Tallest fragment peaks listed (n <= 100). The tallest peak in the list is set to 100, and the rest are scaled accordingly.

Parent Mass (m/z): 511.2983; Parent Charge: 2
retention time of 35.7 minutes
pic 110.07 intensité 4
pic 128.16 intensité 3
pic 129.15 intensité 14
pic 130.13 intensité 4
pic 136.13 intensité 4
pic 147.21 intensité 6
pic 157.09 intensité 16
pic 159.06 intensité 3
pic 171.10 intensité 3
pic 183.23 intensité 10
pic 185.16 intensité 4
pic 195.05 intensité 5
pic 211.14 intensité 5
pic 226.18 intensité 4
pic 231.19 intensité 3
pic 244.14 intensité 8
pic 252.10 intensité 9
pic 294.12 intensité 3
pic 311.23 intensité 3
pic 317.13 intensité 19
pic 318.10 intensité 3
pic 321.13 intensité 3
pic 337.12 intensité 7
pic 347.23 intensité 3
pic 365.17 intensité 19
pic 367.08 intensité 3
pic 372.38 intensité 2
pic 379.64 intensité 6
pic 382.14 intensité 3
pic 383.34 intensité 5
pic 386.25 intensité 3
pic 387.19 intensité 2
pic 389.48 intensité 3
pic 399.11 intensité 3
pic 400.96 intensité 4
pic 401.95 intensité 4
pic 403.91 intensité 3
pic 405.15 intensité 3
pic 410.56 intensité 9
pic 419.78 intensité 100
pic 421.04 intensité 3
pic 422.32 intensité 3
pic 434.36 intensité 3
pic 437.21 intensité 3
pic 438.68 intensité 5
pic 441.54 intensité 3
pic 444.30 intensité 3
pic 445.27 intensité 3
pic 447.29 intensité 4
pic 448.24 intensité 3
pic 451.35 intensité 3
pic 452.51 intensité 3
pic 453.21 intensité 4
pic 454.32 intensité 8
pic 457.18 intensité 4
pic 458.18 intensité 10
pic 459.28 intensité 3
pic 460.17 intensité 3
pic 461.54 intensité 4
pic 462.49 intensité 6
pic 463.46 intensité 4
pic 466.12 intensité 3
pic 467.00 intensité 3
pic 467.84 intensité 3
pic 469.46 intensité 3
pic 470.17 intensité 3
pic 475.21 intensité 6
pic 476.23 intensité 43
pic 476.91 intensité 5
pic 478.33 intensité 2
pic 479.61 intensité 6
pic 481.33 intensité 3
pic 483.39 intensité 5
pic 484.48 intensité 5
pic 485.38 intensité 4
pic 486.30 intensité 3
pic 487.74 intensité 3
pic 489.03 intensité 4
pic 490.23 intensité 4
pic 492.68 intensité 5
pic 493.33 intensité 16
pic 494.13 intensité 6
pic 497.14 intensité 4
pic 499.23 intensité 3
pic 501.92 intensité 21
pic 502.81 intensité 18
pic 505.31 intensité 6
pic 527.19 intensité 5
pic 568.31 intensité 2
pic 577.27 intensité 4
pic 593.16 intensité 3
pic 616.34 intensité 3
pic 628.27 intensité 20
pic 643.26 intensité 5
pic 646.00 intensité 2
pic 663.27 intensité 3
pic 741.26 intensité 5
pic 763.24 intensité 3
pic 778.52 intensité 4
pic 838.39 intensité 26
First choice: KHVKAHSSK
Match confidence: 0.30
Alternatives: another sequence or form, probability 0.70
Observed mass: 1020.582 Da
Identified fragments: 476.23: b4-NH3, 365.17: b3, 493.33: b4, 129.15: y1-H2O, 458.18: y4, 494.13: b4 13C, 147.21: y1, 110.07: imm(H), 459.28: y4 13C, 347.23: b3-H2O, 321.13: y3

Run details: Protein cleavage by trypsin. How were the ions fragmented? By HCD. Fragments were measured at unit resolution, so match them within 0.5 m/z.